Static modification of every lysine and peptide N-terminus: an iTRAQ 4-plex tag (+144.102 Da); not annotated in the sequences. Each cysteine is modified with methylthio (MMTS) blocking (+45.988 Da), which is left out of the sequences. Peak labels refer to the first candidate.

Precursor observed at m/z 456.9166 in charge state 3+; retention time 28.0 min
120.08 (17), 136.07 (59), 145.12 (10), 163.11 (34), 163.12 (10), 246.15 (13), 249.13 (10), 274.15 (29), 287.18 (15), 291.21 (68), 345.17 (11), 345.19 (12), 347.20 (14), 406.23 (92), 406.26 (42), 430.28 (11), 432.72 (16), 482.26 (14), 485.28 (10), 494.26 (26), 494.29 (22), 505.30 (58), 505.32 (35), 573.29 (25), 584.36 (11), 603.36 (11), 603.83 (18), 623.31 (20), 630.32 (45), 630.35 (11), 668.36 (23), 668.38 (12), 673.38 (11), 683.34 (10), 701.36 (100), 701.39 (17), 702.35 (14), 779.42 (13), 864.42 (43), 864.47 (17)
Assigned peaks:
mz,ion
274.15,b1
291.21,y1
345.19,b2
406.23,y2
430.28,a3
505.30,y3
573.29,b4
630.32,b5
668.38,y4
683.34,b6-18
701.36,b6
779.42,y6-17
864.42,b7
Peptide matches:
1) EAIDGAYVDK, confident, 99%
Modifications: only the fixed ones | Chemical formula: C55[13C]6H97N13[15N]2O20 | Calculated mass: 1367.7176 Da | Share of listed intensity explained: 50% | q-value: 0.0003 | Protein match: Small ribosomal subunit protein uS17z (RPS11A, P16181) | Protein positions: 48-57 | Taxon: Arabidopsis thaliana | Observed mass: 1367.728 Da | Order taken from the database: I3-D4

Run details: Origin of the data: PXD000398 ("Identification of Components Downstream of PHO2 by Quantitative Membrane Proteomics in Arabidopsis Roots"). The specimen is from Arabidopsis thaliana. Experimental condition: material: root; fraction: SCX fraction 48. The protease here was trypsin. The experiment used TripleTOF 5600 as its mass spectrometer.